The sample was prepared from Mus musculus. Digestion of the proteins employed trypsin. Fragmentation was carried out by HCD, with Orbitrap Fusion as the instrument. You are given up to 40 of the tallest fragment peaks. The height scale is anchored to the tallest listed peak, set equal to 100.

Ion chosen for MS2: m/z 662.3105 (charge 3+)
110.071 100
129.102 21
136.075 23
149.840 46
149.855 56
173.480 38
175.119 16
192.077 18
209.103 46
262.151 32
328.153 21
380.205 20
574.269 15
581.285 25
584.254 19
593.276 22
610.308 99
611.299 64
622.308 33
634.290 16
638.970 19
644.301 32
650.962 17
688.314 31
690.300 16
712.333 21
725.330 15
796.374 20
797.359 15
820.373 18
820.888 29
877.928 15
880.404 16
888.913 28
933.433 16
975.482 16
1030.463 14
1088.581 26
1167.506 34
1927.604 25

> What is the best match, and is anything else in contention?
AHHK(+114.04)FSETHADPHNSR
Match confidence: 99%
Other candidates: none close

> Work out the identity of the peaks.
y(1)+ at 175.119, y(2)+ at 262.151, y(5)+ at 610.308, y(6)+ at 725.330, y(7)+ at 796.374, y(8)+ at 933.433, y(13)++ at 820.373, y(14)++ at 888.913, b(2)+ at 209.103, b(11)++ at 688.314, y(5)-NH3+ at 593.276, y(12)-H2O++ at 690.300, y(14)-NH3++ at 880.404, b(3)-H2O+ at 328.153, HK(+114.04) internal at 380.205, immonium H at 110.071

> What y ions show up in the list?
y1, y2, y5, y6, y7, y8, y13 and y14.

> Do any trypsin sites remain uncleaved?
None were missed.